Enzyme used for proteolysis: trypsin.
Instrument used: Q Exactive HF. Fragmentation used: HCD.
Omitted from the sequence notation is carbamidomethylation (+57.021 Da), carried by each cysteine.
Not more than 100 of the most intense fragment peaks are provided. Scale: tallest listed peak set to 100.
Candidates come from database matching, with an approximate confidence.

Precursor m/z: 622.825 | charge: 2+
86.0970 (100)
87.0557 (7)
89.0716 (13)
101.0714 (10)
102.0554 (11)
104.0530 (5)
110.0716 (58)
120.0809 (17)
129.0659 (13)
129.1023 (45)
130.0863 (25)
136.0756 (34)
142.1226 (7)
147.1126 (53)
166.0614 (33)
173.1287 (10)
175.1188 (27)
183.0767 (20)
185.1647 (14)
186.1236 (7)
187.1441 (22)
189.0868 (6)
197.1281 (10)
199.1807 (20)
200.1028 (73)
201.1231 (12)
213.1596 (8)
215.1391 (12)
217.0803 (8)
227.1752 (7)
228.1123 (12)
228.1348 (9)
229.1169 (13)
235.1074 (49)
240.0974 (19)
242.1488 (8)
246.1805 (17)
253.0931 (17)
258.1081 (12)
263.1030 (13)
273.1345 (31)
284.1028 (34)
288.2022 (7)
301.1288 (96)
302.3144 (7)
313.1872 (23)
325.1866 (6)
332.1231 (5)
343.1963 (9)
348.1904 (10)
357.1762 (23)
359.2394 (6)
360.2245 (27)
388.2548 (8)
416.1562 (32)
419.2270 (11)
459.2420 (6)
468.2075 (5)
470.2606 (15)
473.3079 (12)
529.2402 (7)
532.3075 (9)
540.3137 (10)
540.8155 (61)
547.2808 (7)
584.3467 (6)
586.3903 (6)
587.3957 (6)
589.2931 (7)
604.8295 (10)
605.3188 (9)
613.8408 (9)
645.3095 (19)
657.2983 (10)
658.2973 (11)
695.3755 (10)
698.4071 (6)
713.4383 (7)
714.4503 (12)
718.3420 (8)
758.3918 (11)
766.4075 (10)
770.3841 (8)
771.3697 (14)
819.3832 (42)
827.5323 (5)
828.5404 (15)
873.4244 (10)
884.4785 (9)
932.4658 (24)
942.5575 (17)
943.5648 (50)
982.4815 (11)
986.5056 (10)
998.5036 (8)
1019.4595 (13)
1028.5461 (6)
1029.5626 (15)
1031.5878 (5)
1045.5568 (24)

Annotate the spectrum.
175.1188 is y(1) +R, 359.2394 is y(3) +LA, 589.2931 is y(5) +DD, 718.3420 is y(6) +E, 819.3832 is y(7) +T, 932.4658 is y(8) +I, 1045.5568 is y(9) +L, 200.1028 is b(2) +AQ, 313.1872 is b(3) +L, 183.0767 is b(2)-17, 86.0970 is imm(L/I), 101.0714 is imm(Q), 102.0554 is imm(E)

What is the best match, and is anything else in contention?
AQLITEDDLAR
Confidence in the match: near certain, 99%
Other contenders: nothing close
Further peaks fit a co-eluting peptide: YHDIQIINVK (2+), giving 147.1126 is y(1), 246.1805 is y(2), 301.1288 is b(2), 360.2245 is y(3), 416.1562 is b(3), 473.3079 is y(4), 529.2402 is b(4), 586.3903 is y(5), 657.2983 is b(5), 714.4503 is y(6), 770.3841 is b(6), 827.5323 is y(7), 942.5575 is y(8)